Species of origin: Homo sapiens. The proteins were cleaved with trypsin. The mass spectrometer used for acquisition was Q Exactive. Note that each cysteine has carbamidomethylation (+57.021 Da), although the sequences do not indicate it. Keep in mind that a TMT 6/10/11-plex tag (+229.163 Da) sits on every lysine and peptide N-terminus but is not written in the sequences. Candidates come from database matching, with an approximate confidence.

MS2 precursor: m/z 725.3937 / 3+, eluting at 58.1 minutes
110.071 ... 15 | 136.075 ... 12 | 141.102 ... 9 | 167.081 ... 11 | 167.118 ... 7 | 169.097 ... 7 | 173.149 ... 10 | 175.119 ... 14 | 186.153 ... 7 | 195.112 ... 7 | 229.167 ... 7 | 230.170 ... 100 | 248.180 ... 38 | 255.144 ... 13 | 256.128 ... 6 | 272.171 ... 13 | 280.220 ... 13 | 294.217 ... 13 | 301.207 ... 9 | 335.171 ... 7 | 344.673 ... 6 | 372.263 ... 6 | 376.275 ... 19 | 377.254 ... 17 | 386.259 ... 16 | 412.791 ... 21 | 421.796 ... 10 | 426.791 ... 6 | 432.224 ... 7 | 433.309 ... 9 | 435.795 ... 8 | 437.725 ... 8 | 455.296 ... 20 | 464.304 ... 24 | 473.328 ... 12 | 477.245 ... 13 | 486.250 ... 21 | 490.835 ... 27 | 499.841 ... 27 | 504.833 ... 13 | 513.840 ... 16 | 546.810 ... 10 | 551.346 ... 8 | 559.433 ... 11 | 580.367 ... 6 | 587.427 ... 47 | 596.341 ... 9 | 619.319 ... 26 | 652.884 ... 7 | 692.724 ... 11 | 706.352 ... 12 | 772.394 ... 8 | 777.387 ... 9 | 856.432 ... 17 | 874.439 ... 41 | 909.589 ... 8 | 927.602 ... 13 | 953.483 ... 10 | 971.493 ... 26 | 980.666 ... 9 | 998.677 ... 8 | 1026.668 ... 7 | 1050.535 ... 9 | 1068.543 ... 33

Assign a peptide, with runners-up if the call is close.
{"KPS[Phospho]VGVPPPASPSYPR": "strong, 90%"}

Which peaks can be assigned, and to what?
imm Y = 136.075, PA-CO internal = 141.102, PP-CO internal = 167.118, PA internal = 169.097, y1 = 175.119, PP internal = 195.112, intact tag = 230.170, y2-NH3 = 255.144, PAS internal = 256.128, y2 = 272.171, b1++ = 294.217, y6-H2O++ = 344.673, b3-H3PO4++ = 377.254, b4-H3PO4++ = 426.791, y8++ = 437.725, b5-H3PO4++ = 455.296, y9-H2O++ = 477.245, y9++ = 486.250, b6-H3PO4++ = 504.833, a1 = 559.433, b1 = 587.427, y5 = 619.319, y6 = 706.352, y7 = 777.387, y8-H2O = 856.432, y8 = 874.439, b5-H3PO4 = 909.589, y9-H2O = 953.483, y9 = 971.493, y10-H2O = 1050.535, y10 = 1068.543

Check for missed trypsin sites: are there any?
Missed sites: 0.

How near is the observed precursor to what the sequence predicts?
The theoretical m/z is 725.3974, which gives an error of -5.0 ppm.

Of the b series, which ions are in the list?
b1.